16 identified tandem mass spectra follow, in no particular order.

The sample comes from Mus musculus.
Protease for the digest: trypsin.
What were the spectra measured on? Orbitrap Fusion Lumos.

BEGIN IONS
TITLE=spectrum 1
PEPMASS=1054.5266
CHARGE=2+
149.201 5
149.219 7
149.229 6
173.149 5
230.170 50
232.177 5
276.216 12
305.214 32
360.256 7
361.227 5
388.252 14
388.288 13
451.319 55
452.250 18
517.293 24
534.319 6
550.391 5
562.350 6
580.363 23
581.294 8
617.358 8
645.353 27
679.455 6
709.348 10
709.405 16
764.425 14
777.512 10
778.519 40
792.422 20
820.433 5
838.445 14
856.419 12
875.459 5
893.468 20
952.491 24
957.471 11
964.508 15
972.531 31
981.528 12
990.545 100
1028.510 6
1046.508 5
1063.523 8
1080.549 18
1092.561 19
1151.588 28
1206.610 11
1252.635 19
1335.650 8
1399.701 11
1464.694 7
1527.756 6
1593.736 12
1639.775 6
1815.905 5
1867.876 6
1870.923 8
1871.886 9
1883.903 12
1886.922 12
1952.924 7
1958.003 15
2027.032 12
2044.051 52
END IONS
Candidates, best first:
#1 [+304.2071]-M[+15.9949]EQFTAQNEEEK[+304.2071]: near certain, 99%
Peak identities: 451.32 [y1 +K[+304.2071]] | 580.36 [y2 +E] | 709.41 [y3 +E] | 838.45 [y4 +E] | 952.49 [y5 +N] | 1080.55 [y6 +Q] | 1151.59 [y7 +A] | 1252.64 [y8 +T] | 1399.70 [y9 +F] | 1527.76 [y10 +Q] | 452.25 [b1 +[+304.2071]-M[+15.9949]] | 581.29 [b2 +E] | 709.35 [b3 +Q] | 856.42 [b4 +F] | 957.47 [b5 +T] | 1028.51 [b6 +A] | 562.35 [y2-H2O] | 820.43 [y4-H2O] | 1063.52 [y6-NH3] | 1639.78 [y11-NH3] | 517.29 [b2-CH4SO] | 645.35 [b3-CH4SO] | 792.42 [b4-CH4SO] | 893.47 [b5-CH4SO] | 964.51 [b6-CH4SO] | 1092.56 [b7-CH4SO] | 1206.61 [b8-CH4SO] | 1335.65 [b9-CH4SO] | 1464.69 [b10-CH4SO] | 1593.74 [b11-CH4SO] | 305.21 [cleaved tag]

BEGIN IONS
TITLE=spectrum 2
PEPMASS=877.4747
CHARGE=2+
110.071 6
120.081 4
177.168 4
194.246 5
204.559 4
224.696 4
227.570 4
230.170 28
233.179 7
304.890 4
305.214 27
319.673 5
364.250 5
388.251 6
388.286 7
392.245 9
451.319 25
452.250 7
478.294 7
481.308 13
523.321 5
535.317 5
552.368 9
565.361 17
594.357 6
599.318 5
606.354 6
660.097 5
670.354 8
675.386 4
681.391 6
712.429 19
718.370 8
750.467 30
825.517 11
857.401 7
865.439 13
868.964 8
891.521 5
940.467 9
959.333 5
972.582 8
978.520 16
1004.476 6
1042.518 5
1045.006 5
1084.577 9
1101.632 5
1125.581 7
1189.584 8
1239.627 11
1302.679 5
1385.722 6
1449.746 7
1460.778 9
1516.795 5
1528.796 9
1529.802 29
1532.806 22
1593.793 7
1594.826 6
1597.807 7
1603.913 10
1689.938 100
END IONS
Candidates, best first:
#1 [+304.2071]-SNM[+15.9949]EFLFNK[+304.2071]: near certain, 99%
Peak identities: 451.32 [y1 +K[+304.2071]] | 565.36 [y2 +N] | 712.43 [y3 +F] | 825.52 [y4 +L] | 972.58 [y5 +F] | 1101.63 [y6 +E] | 392.25 [b1 +[+304.2071]-S] | 1042.52 [b6] | 1189.58 [b7 +F] | 718.37 [b4-CH4SO] | 865.44 [b5-CH4SO] | 978.52 [b6-CH4SO] | 1125.58 [b7-CH4SO] | 1239.63 [b8-CH4SO] | 364.25 [a1] | 478.29 [a2] | 868.96 [precursor-NH3^2+] | 120.08 [imm. F] | 305.21 [cleaved tag]

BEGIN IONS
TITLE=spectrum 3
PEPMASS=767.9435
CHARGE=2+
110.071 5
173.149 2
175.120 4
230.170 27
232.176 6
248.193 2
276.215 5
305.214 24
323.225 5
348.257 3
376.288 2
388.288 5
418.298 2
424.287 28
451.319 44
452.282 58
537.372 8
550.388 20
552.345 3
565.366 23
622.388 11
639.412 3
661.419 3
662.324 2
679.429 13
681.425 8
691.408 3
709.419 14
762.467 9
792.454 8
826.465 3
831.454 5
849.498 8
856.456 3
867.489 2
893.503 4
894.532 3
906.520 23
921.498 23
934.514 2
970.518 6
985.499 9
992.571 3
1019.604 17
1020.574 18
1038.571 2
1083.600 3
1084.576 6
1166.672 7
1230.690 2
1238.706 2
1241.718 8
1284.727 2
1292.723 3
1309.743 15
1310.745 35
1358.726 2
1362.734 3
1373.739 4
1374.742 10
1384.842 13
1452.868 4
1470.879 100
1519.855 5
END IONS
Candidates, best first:
#1 [+304.2071]-FLGSM[+15.9949]EVK[+304.2071]: near certain, 99%
Peak identities: 451.32 [y1 +K[+304.2071]] | 550.39 [y2 +V] | 679.43 [y3 +E] | 826.47 [y4 +M[+15.9949]] | 970.52 [y6 +GS] | 1083.60 [y7 +L] | 452.28 [b1 +[+304.2071]-F] | 565.37 [b2 +L] | 622.39 [b3 +G] | 709.42 [b4 +S] | 856.46 [b5 +M[+15.9949]] | 985.50 [b6 +E] | 661.42 [y3-H2O] | 762.47 [y4-CH4SO] | 849.50 [y5-CH4SO] | 906.52 [y6-CH4SO] | 1019.60 [y7-CH4SO] | 691.41 [b4-H2O] | 792.45 [b5-CH4SO] | 921.50 [b6-CH4SO] | 1020.57 [b7-CH4SO] | 424.29 [a1] | 537.37 [a2] | 681.43 [a4] | 305.21 [cleaved tag]

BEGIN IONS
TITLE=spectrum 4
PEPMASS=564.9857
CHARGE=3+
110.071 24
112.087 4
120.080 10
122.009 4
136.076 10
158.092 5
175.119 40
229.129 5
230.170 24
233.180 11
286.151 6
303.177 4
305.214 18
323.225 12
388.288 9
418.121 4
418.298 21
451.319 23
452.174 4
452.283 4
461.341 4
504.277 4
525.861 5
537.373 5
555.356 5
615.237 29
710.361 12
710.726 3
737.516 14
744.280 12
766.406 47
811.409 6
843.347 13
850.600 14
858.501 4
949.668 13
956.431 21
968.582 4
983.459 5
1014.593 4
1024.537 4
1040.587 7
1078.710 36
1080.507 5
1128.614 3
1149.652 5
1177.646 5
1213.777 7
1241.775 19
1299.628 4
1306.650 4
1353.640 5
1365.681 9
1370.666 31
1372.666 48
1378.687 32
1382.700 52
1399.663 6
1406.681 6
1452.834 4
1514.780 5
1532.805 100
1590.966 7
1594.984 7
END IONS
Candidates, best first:
#1 [+304.2071]-K[+304.2071]LVEYC[+45.9877]QR: very likely, 90%
Peak identities: 175.12 [y1 +R] | 303.18 [y2 +Q] | 452.17 [y3 +C[+45.9877]] | 615.24 [y4 +Y] | 744.28 [y5 +E] | 843.35 [y6 +V] | 956.43 [y7 +L] | 737.52 [b1 +[+304.2071]-K[+304.2071]] | 850.60 [b2 +L] | 949.67 [b3 +V] | 1078.71 [b4 +E] | 1241.78 [b5 +Y] | 158.09 [y1-NH3] | 286.15 [y2-NH3] | 1213.78 [a5] | 112.09 [imm. R-NH3] | 136.08 [imm. Y] | 305.21 [cleaved tag]

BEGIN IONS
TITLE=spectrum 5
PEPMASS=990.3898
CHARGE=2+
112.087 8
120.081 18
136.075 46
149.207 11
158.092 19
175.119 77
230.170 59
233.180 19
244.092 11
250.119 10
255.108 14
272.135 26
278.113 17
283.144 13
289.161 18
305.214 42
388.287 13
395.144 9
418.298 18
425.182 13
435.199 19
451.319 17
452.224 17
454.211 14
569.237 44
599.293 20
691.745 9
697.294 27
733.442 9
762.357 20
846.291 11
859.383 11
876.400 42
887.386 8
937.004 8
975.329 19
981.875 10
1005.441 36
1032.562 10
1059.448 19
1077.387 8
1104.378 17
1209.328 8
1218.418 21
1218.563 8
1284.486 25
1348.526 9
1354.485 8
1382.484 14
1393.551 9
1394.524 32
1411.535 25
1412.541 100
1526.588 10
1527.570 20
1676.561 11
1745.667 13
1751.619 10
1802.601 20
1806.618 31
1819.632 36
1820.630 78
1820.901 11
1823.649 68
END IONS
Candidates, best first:
#1 [+304.2071]-C[+45.9877]DQC[+45.9877]EENYFYNR: very likely, 90%
Peak identities: 175.12 [y1 +R] | 289.16 [y2 +N] | 452.22 [y3 +Y] | 599.29 [y4 +F] | 762.36 [y5 +Y] | 876.40 [y6 +N] | 1005.44 [y7 +E] | 1411.54 [y10 +QC[+45.9877]E] | 454.21 [b1 +[+304.2071]-C[+45.9877]] | 569.24 [b2 +D] | 697.29 [b3 +Q] | 846.29 [b4 +C[+45.9877]] | 975.33 [b5 +E] | 1104.38 [b6 +E] | 1218.42 [b7 +N] | 158.09 [y1-NH3] | 272.14 [y2-NH3] | 435.20 [y3-NH3] | 1394.52 [y10-NH3] | 981.88 [precursor-NH3^2+] | 244.09 [internal DQ] | 250.12 [internal NY-CO] | 278.11 [internal NY] | 425.18 [internal NYF] | 112.09 [imm. R-NH3] | 120.08 [imm. F] | 136.08 [imm. Y] | 305.21 [cleaved tag]

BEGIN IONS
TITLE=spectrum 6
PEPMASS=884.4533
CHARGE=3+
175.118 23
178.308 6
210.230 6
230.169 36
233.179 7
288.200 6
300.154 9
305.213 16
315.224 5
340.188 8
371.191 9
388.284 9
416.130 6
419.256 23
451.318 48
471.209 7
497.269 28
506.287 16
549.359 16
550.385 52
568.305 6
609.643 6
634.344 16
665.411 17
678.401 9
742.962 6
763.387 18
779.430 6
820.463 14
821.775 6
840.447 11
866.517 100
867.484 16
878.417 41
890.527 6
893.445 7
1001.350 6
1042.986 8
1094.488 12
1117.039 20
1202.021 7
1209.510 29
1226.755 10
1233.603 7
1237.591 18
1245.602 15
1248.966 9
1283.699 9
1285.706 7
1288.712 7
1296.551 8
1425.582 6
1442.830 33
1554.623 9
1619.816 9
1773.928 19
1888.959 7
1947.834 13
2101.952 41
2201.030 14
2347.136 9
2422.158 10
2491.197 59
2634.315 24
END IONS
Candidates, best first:
#1 [+304.2071]-NSQEDSEDSEEK[+304.2071]DVK[+304.2071]: near certain, 99%
Peak identities: 451.32 [y1 +K[+304.2071]] | 550.39 [y2 +V] | 665.41 [y3 +D] | 549.36 [y4^2+ +K[+304.2071]] | 1226.76 [y5 +E] | 678.40 [y6^2+ +E] | 1442.83 [y7 +S] | 779.43 [y8^2+ +D] | 1773.93 [y10 +SE] | 1888.96 [y11 +D] | 1117.04 [y14^2+ +SQE] | 419.26 [b1 +[+304.2071]-N] | 506.29 [b2 +S] | 634.34 [b3 +Q] | 763.39 [b4 +E] | 878.42 [b5 +D] | 1094.49 [b7 +SE] | 1209.51 [b8 +D] | 1296.55 [b9 +S] | 1425.58 [b10 +E] | 1554.62 [b11 +E] | 2101.95 [b13 +K[+304.2071]D] | 2201.03 [b14 +V] | 305.21 [cleaved tag]

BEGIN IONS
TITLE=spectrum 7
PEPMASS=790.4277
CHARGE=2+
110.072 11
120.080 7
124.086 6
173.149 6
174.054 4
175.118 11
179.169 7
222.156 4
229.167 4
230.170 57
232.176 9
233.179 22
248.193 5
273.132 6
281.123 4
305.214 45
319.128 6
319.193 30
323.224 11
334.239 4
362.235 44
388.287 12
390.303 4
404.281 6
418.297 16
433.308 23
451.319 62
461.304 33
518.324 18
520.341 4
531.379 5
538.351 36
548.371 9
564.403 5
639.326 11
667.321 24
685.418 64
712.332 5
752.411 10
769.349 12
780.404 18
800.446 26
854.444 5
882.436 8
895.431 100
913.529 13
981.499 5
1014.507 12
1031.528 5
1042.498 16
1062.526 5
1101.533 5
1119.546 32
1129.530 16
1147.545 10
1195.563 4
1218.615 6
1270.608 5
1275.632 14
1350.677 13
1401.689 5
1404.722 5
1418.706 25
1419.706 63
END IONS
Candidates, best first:
#1 [+304.2071]-GVGC[+45.9877]LDFSK[+304.2071]: very likely, 90%
Peak identities: 451.32 [y1 +K[+304.2071]] | 538.35 [y2 +S] | 685.42 [y3 +F] | 800.45 [y4 +D] | 913.53 [y5 +L] | 1062.53 [y6 +C[+45.9877]] | 1119.55 [y7 +G] | 1218.62 [y8 +V] | 362.24 [b1 +[+304.2071]-G] | 461.30 [b2 +V] | 518.32 [b3 +G] | 667.32 [b4 +C[+45.9877]] | 780.40 [b5 +L] | 895.43 [b6 +D] | 1042.50 [b7 +F] | 1129.53 [b8 +S] | 520.34 [y2-H2O] | 1101.53 [y7-H2O] | 334.24 [a1] | 433.31 [a2] | 639.33 [a4] | 752.41 [a5] | 1014.51 [a7] | 120.08 [imm. F] | 305.21 [cleaved tag]

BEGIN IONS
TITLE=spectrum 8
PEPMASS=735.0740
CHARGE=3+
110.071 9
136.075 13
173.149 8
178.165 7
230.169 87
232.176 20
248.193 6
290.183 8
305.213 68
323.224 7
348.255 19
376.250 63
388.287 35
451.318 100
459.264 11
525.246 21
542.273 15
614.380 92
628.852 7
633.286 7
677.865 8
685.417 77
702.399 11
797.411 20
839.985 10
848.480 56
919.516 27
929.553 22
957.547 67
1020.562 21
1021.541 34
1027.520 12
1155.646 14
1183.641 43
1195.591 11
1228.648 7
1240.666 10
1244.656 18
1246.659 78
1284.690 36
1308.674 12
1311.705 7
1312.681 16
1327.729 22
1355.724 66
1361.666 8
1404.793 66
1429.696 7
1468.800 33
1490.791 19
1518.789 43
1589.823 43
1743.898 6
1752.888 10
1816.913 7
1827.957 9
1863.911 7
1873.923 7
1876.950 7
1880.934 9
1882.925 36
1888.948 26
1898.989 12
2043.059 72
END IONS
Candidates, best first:
#1 [+304.2071]-AC[+45.9877]K[+304.2071]PETAYAYK[+304.2071]: very likely, 90%
Peak identities: 451.32 [y1 +K[+304.2071]] | 614.38 [y2 +Y] | 685.42 [y3 +A] | 848.48 [y4 +Y] | 919.52 [y5 +A] | 1020.56 [y6 +T] | 1246.66 [y8 +PE] | 839.99 [y9^2+ +K[+304.2071]] | 1827.96 [y10 +C[+45.9877]] | 376.25 [b1 +[+304.2071]-A] | 525.25 [b2 +C[+45.9877]] | 957.55 [b3 +K[+304.2071]] | 1183.64 [b5 +PE] | 1284.69 [b6 +T] | 1355.72 [b7 +A] | 1518.79 [b8 +Y] | 1589.82 [b9 +A] | 1752.89 [b10 +Y] | 1228.65 [y8-H2O] | 348.26 [a1] | 929.55 [a3] | 1155.65 [a5] | 1327.73 [a7] | 1490.79 [a8] | 633.29 [internal PETAYA] | 136.08 [imm. Y] | 305.21 [cleaved tag]

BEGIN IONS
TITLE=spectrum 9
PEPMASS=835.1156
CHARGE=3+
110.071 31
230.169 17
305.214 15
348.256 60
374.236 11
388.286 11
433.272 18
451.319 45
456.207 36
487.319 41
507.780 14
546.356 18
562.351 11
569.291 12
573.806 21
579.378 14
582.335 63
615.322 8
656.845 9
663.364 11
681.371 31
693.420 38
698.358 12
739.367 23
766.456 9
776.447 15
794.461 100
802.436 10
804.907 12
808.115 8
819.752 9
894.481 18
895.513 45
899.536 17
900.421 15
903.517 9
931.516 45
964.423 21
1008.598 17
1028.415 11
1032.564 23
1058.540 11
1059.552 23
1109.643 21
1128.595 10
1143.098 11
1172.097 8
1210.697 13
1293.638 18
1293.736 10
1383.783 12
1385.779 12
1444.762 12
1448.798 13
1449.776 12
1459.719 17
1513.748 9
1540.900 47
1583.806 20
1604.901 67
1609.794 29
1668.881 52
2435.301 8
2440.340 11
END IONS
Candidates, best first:
#1 [+304.2071]-STSTLHTNM[+15.9949]TTLTTNQK[+304.2071]: near certain, 99%
Peak identities: 451.32 [y1 +K[+304.2071]] | 579.38 [y2 +Q] | 693.42 [y3 +N] | 895.51 [y5 +TT] | 1008.60 [y6 +L] | 1109.64 [y7 +T] | 1210.70 [y8 +T] | 681.37 [b4] | 794.46 [b5 +L] | 931.52 [b6 +H] | 1032.56 [b7 +T] | 573.81 [b8^2+ +N] | 1293.64 [b9 +M[+15.9949]] | 804.91 [b12^2+ +TTL] | 562.35 [y2-NH3] | 1293.74 [y9-CH4SO] | 663.36 [b4-H2O] | 776.45 [b5-H2O] | 507.78 [b7-H2O^2+] | 1128.60 [b8-H2O] | 739.37 [b11-H2O^2+] | 766.46 [a5] | 903.52 [a6] | 110.07 [imm. H] | 305.21 [cleaved tag]

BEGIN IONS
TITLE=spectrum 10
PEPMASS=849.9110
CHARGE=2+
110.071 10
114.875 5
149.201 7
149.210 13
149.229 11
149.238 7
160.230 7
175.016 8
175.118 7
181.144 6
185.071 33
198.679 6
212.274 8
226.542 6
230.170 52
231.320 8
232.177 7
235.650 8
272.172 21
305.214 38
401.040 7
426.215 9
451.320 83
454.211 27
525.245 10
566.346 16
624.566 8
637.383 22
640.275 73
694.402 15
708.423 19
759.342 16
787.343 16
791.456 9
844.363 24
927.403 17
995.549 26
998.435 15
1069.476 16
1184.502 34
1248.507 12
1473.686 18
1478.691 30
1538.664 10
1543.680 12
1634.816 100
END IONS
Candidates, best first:
#1 [+304.2071]-C[+45.9877]ADFGM[+15.9949]AADK[+304.2071]: very likely, 90%
Peak identities: 451.32 [y1 +K[+304.2071]] | 566.35 [y2 +D] | 637.38 [y3 +A] | 708.42 [y4 +A] | 454.21 [b1 +[+304.2071]-C[+45.9877]] | 525.25 [b2 +A] | 640.28 [b3 +D] | 787.34 [b4 +F] | 844.36 [b5 +G] | 1248.51 [b9] | 791.46 [y5-CH4SO] | 995.55 [y7-CH4SO] | 927.40 [b6-CH4SO] | 998.44 [b7-CH4SO] | 1069.48 [b8-CH4SO] | 1184.50 [b9-CH4SO] | 426.22 [a1] | 759.34 [a4] | 305.21 [cleaved tag]

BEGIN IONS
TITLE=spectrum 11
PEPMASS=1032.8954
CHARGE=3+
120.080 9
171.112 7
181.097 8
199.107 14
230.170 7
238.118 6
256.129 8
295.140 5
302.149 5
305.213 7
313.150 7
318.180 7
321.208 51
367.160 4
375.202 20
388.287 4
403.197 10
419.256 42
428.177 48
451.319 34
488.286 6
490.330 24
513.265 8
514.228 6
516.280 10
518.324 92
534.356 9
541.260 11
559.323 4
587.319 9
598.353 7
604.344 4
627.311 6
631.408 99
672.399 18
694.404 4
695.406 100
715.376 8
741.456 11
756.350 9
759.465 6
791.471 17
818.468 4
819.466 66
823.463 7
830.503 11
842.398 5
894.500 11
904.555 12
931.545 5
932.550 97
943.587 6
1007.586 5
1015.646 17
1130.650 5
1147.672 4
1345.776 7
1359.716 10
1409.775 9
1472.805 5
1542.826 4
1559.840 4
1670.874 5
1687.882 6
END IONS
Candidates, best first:
#1 [+304.2071]-NVPGFLPTNDLSQPTGFLAQPM[+15.9949]K[+304.2071]: near certain, 99%
Peak identities: 451.32 [y1 +K[+304.2071]] | 598.35 [y2 +M[+15.9949]] | 695.41 [y3 +P] | 823.46 [y4 +Q] | 894.50 [y5 +A] | 1007.59 [y6 +L] | 1409.78 [y10] | 419.26 [b1 +[+304.2071]-N] | 518.32 [b2 +V] | 672.40 [b4 +PG] | 819.47 [b5 +F] | 932.55 [b6 +L] | 1130.65 [b8 +PT] | 1359.72 [b10 +ND] | 1472.81 [b11 +L] | 1559.84 [b12 +S] | 1687.88 [b13 +Q] | 534.36 [y2-CH4SO] | 631.41 [y3-CH4SO] | 759.47 [y4-CH4SO] | 830.50 [y5-CH4SO] | 943.59 [y6-CH4SO] | 1147.67 [y8-CH4SO] | 1345.78 [y10-CH4SO] | 1670.87 [b13-NH3] | 490.33 [a2] | 791.47 [a5] | 904.56 [a6] | 171.11 [internal PT-CO] | 181.10 [internal PT-H2O] | 199.11 [internal PT] | 238.12 [internal PTG-H2O] | 256.13 [internal PTG] | 295.14 [internal PTN-H2O] | 302.15 [internal PGF] | 313.15 [internal PTN] | 318.18 [internal GFL] | 403.20 [internal PTGF] | 428.18 [internal PTND] | 516.28 [internal PTGFL] | 541.26 [internal PTNDL] | 587.32 [internal PTGFLA] | 120.08 [imm. F] | 305.21 [cleaved tag]

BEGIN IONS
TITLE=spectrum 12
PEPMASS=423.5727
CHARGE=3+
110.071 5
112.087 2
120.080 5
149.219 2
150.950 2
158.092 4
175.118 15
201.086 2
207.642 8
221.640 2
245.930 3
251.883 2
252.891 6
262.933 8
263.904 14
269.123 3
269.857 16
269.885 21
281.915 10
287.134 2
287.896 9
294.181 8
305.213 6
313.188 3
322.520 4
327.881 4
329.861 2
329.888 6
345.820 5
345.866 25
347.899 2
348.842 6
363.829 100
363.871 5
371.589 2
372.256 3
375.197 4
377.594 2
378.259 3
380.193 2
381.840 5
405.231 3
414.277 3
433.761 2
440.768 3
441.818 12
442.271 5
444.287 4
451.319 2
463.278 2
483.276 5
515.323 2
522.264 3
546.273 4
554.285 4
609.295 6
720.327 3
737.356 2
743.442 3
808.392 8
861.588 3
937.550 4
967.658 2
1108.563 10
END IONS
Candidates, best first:
#1 [+304.2071]-RAQSFAER: very likely, 90%
Peak identities: 175.12 [y1 +R] | 375.20 [y3 +AE] | 522.26 [y4 +F] | 609.30 [y5 +S] | 737.36 [y6 +Q] | 808.39 [y7 +A] | 483.28 [b6^2+] | 158.09 [y1-NH3] | 287.13 [y2-NH3] | 720.33 [y6-NH3] | 515.32 [b2-NH3] | 112.09 [imm. R-NH3] | 120.08 [imm. F] | 305.21 [cleaved tag]

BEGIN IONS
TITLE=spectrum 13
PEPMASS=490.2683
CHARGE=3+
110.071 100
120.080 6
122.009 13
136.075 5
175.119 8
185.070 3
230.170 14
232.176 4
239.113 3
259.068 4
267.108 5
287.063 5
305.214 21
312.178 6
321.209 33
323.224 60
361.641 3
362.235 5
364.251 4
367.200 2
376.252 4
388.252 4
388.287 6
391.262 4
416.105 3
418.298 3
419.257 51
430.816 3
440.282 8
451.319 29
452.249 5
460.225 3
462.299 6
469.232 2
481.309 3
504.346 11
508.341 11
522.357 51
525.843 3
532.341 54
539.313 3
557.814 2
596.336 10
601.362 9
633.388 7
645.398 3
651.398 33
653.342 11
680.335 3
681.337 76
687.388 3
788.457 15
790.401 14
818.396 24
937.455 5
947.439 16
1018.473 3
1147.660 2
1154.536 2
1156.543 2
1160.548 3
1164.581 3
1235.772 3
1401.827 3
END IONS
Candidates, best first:
#1 [+304.2071]-NIC[+45.9877]HEAK[+304.2071]: very likely, 90%
Peak identities: 451.32 [y1 +K[+304.2071]] | 522.36 [y2 +A] | 651.40 [y3 +E] | 788.46 [y4 +H] | 937.46 [y5 +C[+45.9877]] | 469.23 [y5^2+] | 419.26 [b1 +[+304.2071]-N] | 532.34 [b2 +I] | 681.34 [b3 +C[+45.9877]] | 818.40 [b4 +H] | 947.44 [b5 +E] | 1018.47 [b6 +A] | 633.39 [y3-H2O] | 460.23 [y5-H2O^2+] | 391.26 [a1] | 504.35 [a2] | 653.34 [a3] | 790.40 [a4] | 239.11 [internal HE-CO] | 259.07 [internal C[+45.9877]H-CO] | 267.11 [internal HE] | 287.06 [internal C[+45.9877]H] | 416.11 [internal C[+45.9877]HE] | 110.07 [imm. H] | 305.21 [cleaved tag]

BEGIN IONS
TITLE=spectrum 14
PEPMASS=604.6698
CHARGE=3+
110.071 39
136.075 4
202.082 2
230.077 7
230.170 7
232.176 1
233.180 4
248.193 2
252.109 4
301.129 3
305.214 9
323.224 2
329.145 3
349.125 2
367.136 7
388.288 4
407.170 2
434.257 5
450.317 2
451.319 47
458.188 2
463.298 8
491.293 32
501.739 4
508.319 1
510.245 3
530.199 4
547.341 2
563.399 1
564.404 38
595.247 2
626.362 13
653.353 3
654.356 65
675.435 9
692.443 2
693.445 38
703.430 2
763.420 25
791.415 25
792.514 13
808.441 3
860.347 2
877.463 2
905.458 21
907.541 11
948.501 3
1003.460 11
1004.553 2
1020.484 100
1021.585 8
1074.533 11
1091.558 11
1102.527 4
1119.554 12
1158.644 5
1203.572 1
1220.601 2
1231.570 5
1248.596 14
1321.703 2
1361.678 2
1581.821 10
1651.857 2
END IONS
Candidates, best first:
#1 [+304.2071]-WYHNDVELK[+304.2071]: near certain, 99%
Peak identities: 451.32 [y1 +K[+304.2071]] | 564.40 [y2 +L] | 693.45 [y3 +E] | 792.51 [y4 +V] | 907.54 [y5 +D] | 1021.59 [y6 +N] | 1158.64 [y7 +H] | 1321.70 [y8 +Y] | 491.29 [b1 +[+304.2071]-W] | 654.36 [b2 +Y] | 791.42 [b3 +H] | 905.46 [b4 +N] | 1020.48 [b5 +D] | 1119.55 [b6 +V] | 1248.60 [b7 +E] | 1361.68 [b8 +L] | 675.44 [y3-H2O] | 1004.55 [y6-NH3] | 1003.46 [b5-NH3] | 501.74 [b5-H2O^2+] | 1102.53 [b6-NH3] | 1231.57 [b7-NH3] | 463.30 [a1] | 626.36 [a2] | 763.42 [a3] | 877.46 [a4] | 1091.56 [a6] | 1220.60 [a7] | 202.08 [internal ND-CO] | 230.08 [internal ND] | 252.11 [internal HN] | 301.13 [internal YH] | 329.15 [internal NDV] | 367.14 [internal HND] | 458.19 [internal NDVE] | 530.20 [internal YHND] | 110.07 [imm. H] | 136.08 [imm. Y] | 305.21 [cleaved tag]

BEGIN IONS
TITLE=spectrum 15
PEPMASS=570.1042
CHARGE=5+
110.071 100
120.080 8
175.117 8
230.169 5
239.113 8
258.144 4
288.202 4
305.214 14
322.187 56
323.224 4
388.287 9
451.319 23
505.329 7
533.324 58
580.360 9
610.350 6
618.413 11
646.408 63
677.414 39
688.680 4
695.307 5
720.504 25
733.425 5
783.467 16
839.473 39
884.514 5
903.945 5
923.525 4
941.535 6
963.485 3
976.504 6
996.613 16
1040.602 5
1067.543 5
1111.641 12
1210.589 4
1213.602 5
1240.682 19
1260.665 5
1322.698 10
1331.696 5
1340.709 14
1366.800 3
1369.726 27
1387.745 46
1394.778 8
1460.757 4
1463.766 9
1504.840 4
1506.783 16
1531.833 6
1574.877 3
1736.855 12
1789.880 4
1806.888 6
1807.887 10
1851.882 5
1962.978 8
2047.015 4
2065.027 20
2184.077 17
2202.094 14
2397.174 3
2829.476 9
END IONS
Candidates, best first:
#1 [+304.2071]-DLIHTGVANDHEEDFELRK[+304.2071]: near certain, 99%
Peak identities: 451.32 [y1 +K[+304.2071]] | 720.50 [y3 +LR] | 996.61 [y5 +FE] | 1240.68 [y7 +ED] | 1369.73 [y8 +E] | 1506.78 [y9 +H] | 1806.89 [y12 +AND] | 903.95 [y12^2+] | 1962.98 [y14 +GV] | 688.68 [y15^3+ +T] | 533.32 [b2 +[+304.2071]-DL] | 646.41 [b3 +I] | 783.47 [b4 +H] | 884.51 [b5 +T] | 941.54 [b6 +G] | 1040.60 [b7 +V] | 1111.64 [b8 +A] | 1340.71 [b10 +ND] | 2047.02 [y15-NH3] | 2184.08 [y16-NH3] | 923.53 [b6-H2O] | 1322.70 [b10-H2O] | 505.33 [a2] | 618.41 [a3] | 239.11 [internal HT] | 258.14 [internal TGV] | 110.07 [imm. H] | 120.08 [imm. F] | 305.21 [cleaved tag] | 1807.89 [y12 M+1]

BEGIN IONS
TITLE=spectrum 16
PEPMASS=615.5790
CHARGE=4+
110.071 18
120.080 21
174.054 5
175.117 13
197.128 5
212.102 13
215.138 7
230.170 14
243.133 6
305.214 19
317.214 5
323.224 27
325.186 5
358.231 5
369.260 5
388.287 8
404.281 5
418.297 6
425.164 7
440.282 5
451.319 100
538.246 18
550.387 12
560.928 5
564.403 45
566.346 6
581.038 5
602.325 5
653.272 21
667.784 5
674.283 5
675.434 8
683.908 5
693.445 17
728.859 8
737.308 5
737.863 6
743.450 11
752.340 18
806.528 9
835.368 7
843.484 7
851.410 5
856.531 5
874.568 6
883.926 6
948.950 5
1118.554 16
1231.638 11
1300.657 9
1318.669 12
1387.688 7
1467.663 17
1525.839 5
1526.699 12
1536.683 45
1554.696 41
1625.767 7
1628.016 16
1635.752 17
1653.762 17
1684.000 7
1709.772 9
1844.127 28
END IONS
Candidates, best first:
#1 [+304.2071]-HFRDEELSC[+45.9877]SVLELK[+304.2071]: very likely, 90%
Peak identities: 451.32 [y1 +K[+304.2071]] | 564.40 [y2 +L] | 693.45 [y3 +E] | 806.53 [y4 +L] | 1118.55 [b6] | 1231.64 [b7 +L] | 1318.67 [b8 +S] | 1467.66 [b9 +C[+45.9877]] | 1554.70 [b10 +S] | 1653.76 [b11 +V] | 883.93 [b12^2+ +L] | 675.43 [y3-H2O] | 1300.66 [b8-H2O] | 1536.68 [b10-H2O] | 1635.75 [b11-H2O] | 1526.70 [a10] | 1625.77 [a11] | 215.14 [internal EL-CO] | 243.13 [internal EL] | 110.07 [imm. H] | 120.08 [imm. F] | 305.21 [cleaved tag]